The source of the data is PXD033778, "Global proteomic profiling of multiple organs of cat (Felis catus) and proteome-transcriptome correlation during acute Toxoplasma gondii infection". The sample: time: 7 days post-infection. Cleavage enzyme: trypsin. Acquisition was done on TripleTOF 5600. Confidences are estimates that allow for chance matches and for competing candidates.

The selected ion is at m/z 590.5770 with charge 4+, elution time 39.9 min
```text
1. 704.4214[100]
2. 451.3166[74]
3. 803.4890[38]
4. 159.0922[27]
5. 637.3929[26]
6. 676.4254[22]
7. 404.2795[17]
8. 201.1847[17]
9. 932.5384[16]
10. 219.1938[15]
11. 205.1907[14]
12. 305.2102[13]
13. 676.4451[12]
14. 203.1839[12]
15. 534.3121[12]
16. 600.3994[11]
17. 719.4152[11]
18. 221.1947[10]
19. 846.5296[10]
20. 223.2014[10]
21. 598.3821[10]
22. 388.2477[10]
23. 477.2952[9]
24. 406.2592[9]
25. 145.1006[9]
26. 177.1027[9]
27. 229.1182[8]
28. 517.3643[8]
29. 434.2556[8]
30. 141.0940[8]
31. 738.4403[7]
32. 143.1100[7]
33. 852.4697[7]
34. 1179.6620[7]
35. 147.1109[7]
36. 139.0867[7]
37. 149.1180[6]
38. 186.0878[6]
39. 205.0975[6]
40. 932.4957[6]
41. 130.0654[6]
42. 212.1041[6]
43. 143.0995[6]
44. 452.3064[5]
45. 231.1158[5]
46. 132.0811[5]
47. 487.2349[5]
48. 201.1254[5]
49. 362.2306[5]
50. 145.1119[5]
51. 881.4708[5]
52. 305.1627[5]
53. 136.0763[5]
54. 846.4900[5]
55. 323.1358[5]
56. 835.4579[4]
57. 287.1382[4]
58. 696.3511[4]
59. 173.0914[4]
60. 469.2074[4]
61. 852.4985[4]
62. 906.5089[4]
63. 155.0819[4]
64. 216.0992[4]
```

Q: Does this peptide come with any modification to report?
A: Yes. Mods: an iTRAQ 8-plex tag on the N-terminus and an iTRAQ 8-plex tag on K18.

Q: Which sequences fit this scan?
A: [iTRAQ8plex]-TAGGLVEATGAGFANTWK[iTRAQ8plex] (prob. 0.99)

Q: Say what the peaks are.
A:
451.3166: y1 +K[iTRAQ8plex]
637.3929: y2 +W
738.4403: y3 +T
406.2592: b1 +[iTRAQ8plex]-T
477.2952: b2 +A
534.3121: b3 +G
704.4214: b5 +GL
803.4890: b6 +V
932.5384: b7 +E
835.4579: y4-NH3
676.4254: a5
155.0819: internal-AT-H2O
173.0914: internal-AT
177.1027: internal-GF-CO
186.0878: internal-AN
205.0975: internal-GF
216.0992: internal-NT
229.1182: internal-VE
159.0922: W immonium
305.2102: cleaved tag

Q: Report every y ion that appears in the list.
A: y1, y2 and y3.

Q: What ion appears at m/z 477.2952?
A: At m/z 477.2952 the ion is b2, which denotes the first 2 residues (TA), charge 1+.

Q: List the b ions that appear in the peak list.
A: b1, b2, b3, b5, b6 and b7.